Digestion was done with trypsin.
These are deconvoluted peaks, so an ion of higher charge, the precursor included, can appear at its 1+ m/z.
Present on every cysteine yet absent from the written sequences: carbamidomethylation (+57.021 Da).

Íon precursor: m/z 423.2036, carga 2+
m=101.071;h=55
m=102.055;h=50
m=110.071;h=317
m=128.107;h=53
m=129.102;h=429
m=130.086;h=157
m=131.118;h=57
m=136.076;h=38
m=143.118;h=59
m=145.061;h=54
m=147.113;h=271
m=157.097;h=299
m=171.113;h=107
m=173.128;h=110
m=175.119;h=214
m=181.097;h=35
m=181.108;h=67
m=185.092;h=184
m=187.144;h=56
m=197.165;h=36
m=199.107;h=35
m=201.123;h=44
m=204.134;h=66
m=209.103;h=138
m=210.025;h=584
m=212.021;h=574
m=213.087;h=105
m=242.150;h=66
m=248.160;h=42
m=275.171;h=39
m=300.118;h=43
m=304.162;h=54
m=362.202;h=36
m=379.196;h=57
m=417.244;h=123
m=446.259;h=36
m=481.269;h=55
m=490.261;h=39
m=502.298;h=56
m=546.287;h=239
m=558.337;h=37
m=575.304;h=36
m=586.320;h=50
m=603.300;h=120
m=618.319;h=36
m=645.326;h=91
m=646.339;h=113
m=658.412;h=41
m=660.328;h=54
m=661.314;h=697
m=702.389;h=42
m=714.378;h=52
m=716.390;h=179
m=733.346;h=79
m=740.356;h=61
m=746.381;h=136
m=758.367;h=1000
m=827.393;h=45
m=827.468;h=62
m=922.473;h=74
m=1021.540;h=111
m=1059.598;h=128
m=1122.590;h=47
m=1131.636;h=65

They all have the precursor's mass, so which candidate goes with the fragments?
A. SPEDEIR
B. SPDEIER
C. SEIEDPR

B fits best. Counting the matched b and y ions gives 5 for A, 8 for B and 2 for C.

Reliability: secure, 99%
Peak identities: [(102.055, "immonium E"), (157.097, "a2+"), (175.119, "y1+"), (185.092, "b2+"), (300.118, "b3+"), (304.162, "y2+"), (417.244, "y3+"), (546.287, "y4+"), (661.314, "y5+"), (740.356, "y6-H2O+"), (758.367, "y6+")]